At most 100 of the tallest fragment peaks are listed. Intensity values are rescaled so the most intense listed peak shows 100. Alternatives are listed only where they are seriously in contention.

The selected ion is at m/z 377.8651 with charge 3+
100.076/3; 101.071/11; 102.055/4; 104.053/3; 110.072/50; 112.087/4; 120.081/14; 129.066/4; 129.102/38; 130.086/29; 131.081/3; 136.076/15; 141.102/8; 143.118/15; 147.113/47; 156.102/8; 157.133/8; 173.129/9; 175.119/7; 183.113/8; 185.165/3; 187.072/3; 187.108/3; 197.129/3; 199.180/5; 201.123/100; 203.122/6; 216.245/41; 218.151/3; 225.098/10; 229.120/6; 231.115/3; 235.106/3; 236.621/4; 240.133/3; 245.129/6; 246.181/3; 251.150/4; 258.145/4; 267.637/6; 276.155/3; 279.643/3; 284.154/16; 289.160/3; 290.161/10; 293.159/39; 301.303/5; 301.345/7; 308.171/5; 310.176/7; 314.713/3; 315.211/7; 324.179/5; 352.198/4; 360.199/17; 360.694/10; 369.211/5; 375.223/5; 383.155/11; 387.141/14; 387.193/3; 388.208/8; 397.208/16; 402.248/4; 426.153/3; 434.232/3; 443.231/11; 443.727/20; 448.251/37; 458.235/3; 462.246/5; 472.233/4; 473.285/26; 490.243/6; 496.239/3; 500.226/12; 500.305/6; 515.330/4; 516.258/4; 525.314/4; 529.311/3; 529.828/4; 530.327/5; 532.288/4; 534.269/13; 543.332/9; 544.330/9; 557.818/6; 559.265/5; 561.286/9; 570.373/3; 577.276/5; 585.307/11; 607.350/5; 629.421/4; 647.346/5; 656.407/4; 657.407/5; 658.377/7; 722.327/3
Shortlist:
  DIQGALHSYK [firm, 99%]
Calculated monoisotopic mass: 1130.5720 Da | Mass error: +1.3 ppm | Explained intensity: 40% | Bond coverage: 7 of 9 | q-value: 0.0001 | Protein match: Exocyst complex component 8 (Exoc8, Q6PGF7) | Location: 541-550 | Order taken from the database: D1-I2, G4-A5
Assigned peaks:
ion	m/z
a2	201.123
imm. H	110.072
y1	147.113
y1-H2O	129.102
y1-NH3	130.086
y8-NH3^2+	443.727
y3	397.208
imm. Y	136.076
y4	534.269
y8-H2O^2+	443.231
imm. Q	101.071
y7^2+	388.208
y2	310.176
b2	229.120
y4^2+	267.637
y5^2+	324.179
y5	647.346
y4-H2O	516.258

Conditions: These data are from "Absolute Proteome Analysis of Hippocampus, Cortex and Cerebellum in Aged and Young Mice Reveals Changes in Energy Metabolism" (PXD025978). Taxon: Mus musculus. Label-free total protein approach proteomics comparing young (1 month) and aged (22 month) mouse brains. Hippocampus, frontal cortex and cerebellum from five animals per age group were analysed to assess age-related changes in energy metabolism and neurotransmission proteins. Sample details: strain: C57BL/10J; extract: SDS lysate, MED FASP LysC and trypsin digest. Proteins were subjected to digestion with trypsin. Fragment spectra were generated by HCD and measured on Q Exactive HF.